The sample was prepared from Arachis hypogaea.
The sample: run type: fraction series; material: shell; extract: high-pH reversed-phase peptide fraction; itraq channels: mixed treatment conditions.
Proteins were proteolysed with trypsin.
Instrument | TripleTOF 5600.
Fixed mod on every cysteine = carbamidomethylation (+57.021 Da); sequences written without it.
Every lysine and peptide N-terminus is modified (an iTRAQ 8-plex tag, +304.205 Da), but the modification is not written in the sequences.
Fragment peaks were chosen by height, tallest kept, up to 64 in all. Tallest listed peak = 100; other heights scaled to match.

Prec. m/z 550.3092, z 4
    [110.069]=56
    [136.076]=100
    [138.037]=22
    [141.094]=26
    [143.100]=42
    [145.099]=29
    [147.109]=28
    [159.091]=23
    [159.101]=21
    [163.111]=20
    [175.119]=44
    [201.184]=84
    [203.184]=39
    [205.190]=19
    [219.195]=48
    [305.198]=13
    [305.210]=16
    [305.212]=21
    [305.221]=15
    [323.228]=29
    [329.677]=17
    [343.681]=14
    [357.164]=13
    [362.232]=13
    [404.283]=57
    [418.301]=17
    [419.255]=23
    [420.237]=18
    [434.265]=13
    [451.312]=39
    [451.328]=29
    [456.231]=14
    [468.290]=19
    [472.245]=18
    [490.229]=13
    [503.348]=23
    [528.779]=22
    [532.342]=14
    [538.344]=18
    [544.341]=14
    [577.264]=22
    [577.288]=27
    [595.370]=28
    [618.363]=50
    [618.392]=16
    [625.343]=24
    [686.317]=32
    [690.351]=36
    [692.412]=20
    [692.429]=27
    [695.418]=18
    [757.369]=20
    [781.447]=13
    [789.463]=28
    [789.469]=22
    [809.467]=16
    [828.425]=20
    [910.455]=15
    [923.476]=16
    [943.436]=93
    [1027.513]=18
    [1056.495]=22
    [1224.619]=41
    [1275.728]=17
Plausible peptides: {"VVDYETGEVLPPGSK": "99%"}
Molecular formula: C85[13C]14H160N22[15N]2O31
Monoisotopic mass: 2197.2092 Da
Bonds covered: 8 of 14
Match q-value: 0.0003
Order not shown by the fragments: D3-Y4, E5-L10
Marked peaks:
imm(Y)	136.08
b1	404.28
y1	451.31
y3	595.37
y4	692.43
b2	503.35
y5	789.47
whole tag	305.21
y2	538.34
b4	781.45